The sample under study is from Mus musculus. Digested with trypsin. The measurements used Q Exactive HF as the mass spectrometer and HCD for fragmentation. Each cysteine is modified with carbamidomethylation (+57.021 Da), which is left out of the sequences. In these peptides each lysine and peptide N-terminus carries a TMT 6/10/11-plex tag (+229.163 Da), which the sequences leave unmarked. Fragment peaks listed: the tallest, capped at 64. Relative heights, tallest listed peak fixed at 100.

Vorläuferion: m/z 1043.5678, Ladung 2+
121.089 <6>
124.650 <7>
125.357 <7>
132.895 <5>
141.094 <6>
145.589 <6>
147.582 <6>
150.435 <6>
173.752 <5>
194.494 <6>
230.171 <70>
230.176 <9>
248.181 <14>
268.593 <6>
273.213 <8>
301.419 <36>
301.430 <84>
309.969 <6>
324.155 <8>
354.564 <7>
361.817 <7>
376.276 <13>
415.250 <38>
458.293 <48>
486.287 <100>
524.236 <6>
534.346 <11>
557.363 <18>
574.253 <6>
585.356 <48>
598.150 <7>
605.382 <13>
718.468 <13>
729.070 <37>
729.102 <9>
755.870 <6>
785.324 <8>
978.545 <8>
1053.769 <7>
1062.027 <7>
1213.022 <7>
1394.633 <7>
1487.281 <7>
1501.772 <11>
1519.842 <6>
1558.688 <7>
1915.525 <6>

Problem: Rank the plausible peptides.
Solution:
* ANAVPPEAEMELASAK - 99%

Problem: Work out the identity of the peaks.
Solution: 486.29 is b3, 230.17 is whole tag, 585.36 is b4, 458.29 is a3, 415.25 is b2, 557.36 is a4, 376.28 is y1, 718.47 is y5, 605.38 is y4, 534.35 is y3, 1501.77 is y12, 324.16 is internal PPE, 273.21 is a1, 978.55 is y7, 524.24 is internal PPEAE

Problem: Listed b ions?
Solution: b2, b3 and b4.